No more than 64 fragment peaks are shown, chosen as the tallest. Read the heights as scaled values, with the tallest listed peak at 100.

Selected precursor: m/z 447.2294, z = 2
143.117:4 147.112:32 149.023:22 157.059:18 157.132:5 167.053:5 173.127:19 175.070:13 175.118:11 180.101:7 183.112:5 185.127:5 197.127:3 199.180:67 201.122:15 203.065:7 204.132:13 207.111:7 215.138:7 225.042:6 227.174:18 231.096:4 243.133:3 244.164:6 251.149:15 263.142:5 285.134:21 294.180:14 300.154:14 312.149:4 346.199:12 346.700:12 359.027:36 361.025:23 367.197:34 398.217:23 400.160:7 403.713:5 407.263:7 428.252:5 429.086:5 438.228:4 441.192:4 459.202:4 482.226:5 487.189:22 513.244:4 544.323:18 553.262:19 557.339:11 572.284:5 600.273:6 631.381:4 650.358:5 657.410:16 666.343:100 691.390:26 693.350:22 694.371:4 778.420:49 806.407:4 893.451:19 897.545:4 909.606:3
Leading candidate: SDFHLFK
Confidence in the match: very high
Other contenders: none close
Bond coverage: 6 of 6
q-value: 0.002
Taxon: Homo sapiens
Precursor neutral mass: 892.444 Da
Order not shown by the fragments: none
Ions assigned: y1 = 147.112; y5 = 691.390; b4 = 487.189; precursor = 893.451; y4 = 544.323; y2 = 294.180; a2 = 175.070; y5++ = 346.199; b2 = 203.065; y3 = 407.263; b5 = 600.273; a5 = 572.284; y6++ = 403.713; precursor-H2O++ = 438.228; y6 = 806.407

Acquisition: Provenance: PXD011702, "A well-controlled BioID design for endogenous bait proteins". This sample is of Homo sapiens origin. Proteins were digested with trypsin. Mass spectrometer: Q Exactive. Multiply charged fragments may be listed at their singly charged m/z, since the data were charge-deconvoluted.